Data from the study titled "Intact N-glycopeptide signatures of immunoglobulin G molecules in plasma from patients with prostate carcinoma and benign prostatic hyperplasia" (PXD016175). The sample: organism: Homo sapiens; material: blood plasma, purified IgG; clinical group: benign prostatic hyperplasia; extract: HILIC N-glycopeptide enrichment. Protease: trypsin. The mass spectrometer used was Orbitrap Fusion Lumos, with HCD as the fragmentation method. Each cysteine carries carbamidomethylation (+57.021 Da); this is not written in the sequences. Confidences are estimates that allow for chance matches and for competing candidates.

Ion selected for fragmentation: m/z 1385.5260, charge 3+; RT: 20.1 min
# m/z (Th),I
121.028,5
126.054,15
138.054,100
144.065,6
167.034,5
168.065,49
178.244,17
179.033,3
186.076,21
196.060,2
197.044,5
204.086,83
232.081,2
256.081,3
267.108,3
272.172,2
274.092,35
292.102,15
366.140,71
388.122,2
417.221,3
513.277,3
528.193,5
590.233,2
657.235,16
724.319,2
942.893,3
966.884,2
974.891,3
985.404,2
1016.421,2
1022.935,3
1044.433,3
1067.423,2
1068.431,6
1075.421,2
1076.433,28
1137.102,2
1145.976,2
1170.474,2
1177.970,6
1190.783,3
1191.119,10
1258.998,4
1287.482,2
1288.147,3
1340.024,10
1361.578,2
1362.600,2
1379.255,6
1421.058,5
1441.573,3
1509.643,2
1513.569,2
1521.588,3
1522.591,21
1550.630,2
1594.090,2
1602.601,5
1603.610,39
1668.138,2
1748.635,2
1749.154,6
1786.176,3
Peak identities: no ion series assigned
Call: no reliable match
Measured neutral mass: 4153.556 Da